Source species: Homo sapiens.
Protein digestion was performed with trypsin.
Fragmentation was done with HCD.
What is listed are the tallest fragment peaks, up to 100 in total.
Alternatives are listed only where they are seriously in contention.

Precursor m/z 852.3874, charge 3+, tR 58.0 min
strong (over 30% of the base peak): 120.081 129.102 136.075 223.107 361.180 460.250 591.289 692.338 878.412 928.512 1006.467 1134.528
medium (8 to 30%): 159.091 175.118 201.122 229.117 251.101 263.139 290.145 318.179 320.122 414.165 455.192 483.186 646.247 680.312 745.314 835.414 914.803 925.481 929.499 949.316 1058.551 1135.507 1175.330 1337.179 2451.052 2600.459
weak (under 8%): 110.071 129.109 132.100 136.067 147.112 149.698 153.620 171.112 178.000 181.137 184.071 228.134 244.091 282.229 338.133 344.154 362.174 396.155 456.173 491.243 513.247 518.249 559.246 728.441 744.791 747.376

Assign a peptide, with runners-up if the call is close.
- SYSYYVEVSTNQQQWTMVADR | near certain, 99%

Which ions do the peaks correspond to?
* 878.41 = y7
* 692.34 = y6
* 223.11 = a2
* 1006.47 = y8
* 136.08 = Imm-Y
* 361.18 = y3
* 460.25 = y4
* 1134.53 = y9
* 591.29 = y5
* 483.19 = b4-H2O
* 320.12 = b3-H2O
* 251.10 = b2
* 159.09 = Imm-W
* 229.12 = internal VE
* 175.12 = y1
* 646.25 = b5-H2O
* 201.12 = internal VE-CO
* 290.15 = y2
* 414.17 = internal YSY
* 745.31 = b6-H2O
* 680.31 = y11-NH3^2
* 263.14 = internal YV
* 338.13 = b3
* 396.16 = internal YSY-H2O
* 344.15 = y3-NH3
* 171.11 = internal VA

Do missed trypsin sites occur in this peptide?
Count: 0.

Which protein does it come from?
BTB/POZ domain-containing protein 9 (BTBD9, Q96Q07), residues 495 to 515.

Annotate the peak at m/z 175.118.
The ion observed at m/z 175.118 is y1. It represents the last residue (R), charge 1+.